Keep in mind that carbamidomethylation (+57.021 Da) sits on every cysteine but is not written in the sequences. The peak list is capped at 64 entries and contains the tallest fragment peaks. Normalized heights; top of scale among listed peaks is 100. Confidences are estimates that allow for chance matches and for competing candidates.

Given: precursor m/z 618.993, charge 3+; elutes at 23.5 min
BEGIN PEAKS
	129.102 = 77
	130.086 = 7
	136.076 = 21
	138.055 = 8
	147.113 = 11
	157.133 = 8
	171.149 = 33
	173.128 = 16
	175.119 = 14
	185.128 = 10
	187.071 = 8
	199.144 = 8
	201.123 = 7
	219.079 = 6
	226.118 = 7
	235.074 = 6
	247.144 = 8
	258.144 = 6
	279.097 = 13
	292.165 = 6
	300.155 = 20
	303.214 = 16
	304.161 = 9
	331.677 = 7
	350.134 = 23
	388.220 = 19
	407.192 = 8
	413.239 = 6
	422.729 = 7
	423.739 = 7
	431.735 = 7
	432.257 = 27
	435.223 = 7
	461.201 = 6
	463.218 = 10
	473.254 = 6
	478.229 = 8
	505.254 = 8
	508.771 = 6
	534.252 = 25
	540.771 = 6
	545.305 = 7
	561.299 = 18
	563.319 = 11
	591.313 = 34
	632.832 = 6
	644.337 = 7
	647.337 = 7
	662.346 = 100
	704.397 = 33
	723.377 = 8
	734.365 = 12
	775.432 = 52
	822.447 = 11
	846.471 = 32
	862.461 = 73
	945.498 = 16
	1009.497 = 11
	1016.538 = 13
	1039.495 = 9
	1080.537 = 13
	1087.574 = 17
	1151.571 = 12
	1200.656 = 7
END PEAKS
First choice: KYDAIIAAM[Oxidation]SITEERK (0.99)
Modified residues: oxidation on M9 | Calculated monoisotopic mass: 1853.9557 Da | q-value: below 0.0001 | Protein match: Arginine/ornithine periplasmic binding protein-dependent transporter (aotJ, B6EH61) | Protein's organism: Aliivibrio salmonicida | Order not shown by the fragments: K1-Y2
Interpreted peaks: 129.102 y1-H2O | 130.086 y1-NH3 | 136.076 Y immonium | 147.113 y1 | 157.133 int(AI-CO) | 173.128 int(SI-CO) | 185.128 int(AI) | 187.071 int(DA) | 201.123 int(SI) | 219.079 int(AM[Oxidation]) | 235.074 int(M[Oxidation]S) | 279.097 int(YD) | 292.165 b2 | 300.155 int(DAI) | 303.214 y2 | 331.677 y5 2+ | 350.134 int(YDA) | 388.220 b7 2+ | 407.192 b3 | 413.239 int(DAII) | 422.729 y7-H2O 2+ | 423.739 b8 2+ | 431.735 y7 2+ | 432.257 y3 | 461.201 b4-NH3 | 463.218 int(YDAI) | 473.254 y8-CH4SO 2+ | 478.229 b4 | 505.254 y8 2+ | 540.771 b10 2+ | 561.299 y4 | 563.319 a5 | 591.313 b5 | 632.832 y11 2+ | 644.337 y5-H2O | 662.346 y5 | 704.397 b6 | 775.432 b7 | 846.471 b8 | 862.461 y7 | 945.498 y8-CH4SO | 1009.497 y8 | 1016.538 y9-CH4SO | 1080.537 b10 | 1087.574 y10-CH4SO | 1151.571 y10 | 1200.656 y11-CH4SO

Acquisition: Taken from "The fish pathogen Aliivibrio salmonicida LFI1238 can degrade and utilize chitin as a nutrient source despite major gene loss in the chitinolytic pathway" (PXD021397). Sample from Aliivibrio salmonicida LFI1238. Experimental condition: strain: LFI1238; medium: minimal medium with 1% beta-chitin as sole carbon source; time: mid-exponential phase. Protein cleavage by trypsin. These are HCD spectra acquired on Q Exactive.